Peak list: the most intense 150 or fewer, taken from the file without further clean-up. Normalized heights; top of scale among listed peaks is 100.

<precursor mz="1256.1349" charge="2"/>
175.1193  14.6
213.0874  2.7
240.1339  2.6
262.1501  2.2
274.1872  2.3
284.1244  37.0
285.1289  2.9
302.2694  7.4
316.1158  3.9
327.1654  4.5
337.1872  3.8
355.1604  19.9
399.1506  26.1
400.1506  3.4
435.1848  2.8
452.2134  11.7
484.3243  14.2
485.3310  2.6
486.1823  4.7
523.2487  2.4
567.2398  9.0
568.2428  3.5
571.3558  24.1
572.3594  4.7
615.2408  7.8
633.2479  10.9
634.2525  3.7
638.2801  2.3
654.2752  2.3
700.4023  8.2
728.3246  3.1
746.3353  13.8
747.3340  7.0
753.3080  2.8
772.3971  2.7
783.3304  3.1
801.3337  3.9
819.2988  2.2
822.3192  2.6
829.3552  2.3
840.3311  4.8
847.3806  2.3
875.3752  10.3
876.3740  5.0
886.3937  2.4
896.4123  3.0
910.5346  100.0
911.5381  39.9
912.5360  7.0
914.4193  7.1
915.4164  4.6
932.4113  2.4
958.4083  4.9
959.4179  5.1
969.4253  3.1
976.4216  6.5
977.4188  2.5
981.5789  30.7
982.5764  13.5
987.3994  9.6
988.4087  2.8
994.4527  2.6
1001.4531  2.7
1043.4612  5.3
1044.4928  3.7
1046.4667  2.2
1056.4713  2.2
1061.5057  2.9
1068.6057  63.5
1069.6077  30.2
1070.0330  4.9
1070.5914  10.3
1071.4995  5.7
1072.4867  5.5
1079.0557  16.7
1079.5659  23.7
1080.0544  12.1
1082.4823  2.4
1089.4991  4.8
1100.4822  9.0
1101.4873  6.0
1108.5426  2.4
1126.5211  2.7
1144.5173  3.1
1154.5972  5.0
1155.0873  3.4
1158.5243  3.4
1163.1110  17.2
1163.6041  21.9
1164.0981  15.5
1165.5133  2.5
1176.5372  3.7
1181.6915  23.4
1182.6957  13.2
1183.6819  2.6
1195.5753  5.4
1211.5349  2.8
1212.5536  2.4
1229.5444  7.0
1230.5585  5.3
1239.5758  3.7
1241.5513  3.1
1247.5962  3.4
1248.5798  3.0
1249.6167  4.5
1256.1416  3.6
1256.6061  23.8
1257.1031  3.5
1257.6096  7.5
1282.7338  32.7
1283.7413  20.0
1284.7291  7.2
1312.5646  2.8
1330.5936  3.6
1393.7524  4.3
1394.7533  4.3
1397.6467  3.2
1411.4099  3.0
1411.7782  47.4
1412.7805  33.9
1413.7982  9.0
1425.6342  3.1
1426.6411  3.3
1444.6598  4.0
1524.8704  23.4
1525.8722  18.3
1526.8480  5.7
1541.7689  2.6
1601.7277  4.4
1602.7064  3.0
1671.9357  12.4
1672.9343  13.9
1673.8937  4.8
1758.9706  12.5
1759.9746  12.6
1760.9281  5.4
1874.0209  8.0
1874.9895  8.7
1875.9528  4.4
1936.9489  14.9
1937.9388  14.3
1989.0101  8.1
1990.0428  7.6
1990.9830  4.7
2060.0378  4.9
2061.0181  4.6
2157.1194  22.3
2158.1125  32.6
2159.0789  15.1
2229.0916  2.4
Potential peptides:
1. ADPAPADDSFIETLSAPLESPLVR | 0.99
Theoretical neutral mass: 2510.2540 Da; Precursor mass error: +0.5 ppm; Bonds covered: 20 of 23; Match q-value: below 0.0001; Source protein: Uncharacterized protein (Esi_0177_0008, D7FN77); Organism: Ectocarpus siliculosus; Measured neutral mass: 2510.255 Da; Order taken from the database: A1-D2, P17-L18, P21-L22
Peak labels: 175.12 y1; 274.19 y2; 484.32 y4; 571.36 y5; 700.40 y6; 910.53 y8; 981.58 y9; 1068.61 y10; 1181.69 y11; 1282.73 y12; 1411.78 y13; 1524.87 y14; 1671.94 y15; 1758.97 y16; 1874.02 y17; 1989.01 y18; 2060.04 y19; 2157.12 y20; 1079.06 y20^2; 1163.11 y22^2; 284.12 b3; 355.16 b4; 452.21 b5; 523.25 b6; 638.28 b7; 753.31 b8; 840.33 b9; 987.40 b10; 1100.48 b11; 1229.54 b12; 1330.59 b13; 1601.73 b16; 1393.75 y13-H2O; 1394.75 y13-NH3; 1070.03 y20-H2O^2; 1154.60 y22-NH3^2; 822.32 b9-H2O; 1082.48 b11-H2O; 1211.53 b12-H2O; 1312.56 b13-H2O; 1425.63 b14-H2O; 327.17 a4; 959.42 a10; 1256.14 parent^2; 213.09 int. DP; 240.13 int. APA; 337.19 int. PAPA; 399.15 int. PADD; 486.18 int. PADDS; 567.24 int. PAPADD; 633.25 int. PADDSF; 285.13 b3 13C; 400.15 int. PADD 13C; 485.33 y4 13C; 568.24 int. PAPADD 13C; 572.36 y5 13C; 634.25 int. PADDSF 13C; 911.54 y8 13C; 912.54 y8 13C2; 982.58 y9 13C; 988.41 b10 13C; 1069.61 y10 13C; 1079.57 y20^2 13C; 1101.49 b11 13C; 1163.60 y22^2 13C; 1164.10 y22^2 13C2; 1182.70 y11 13C; 1230.56 b12 13C; 1283.74 y12 13C; 1412.78 y13 13C; 1426.64 b14-H2O 13C; 1525.87 y14 13C; 1672.93 y15 13C; 1759.97 y16 13C; 2158.11 y20 13C

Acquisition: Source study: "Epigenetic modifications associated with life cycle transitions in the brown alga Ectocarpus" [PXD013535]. Species: Ectocarpus siliculosus. The sample: strain: Ec32; material: histones from isolated nuclei; extract: acid-extracted histones, SDS-PAGE gel band, protease digest. Proteolysis was carried out with trypsin. Fragment spectra were generated by HCD and measured on Q Exactive HF-X.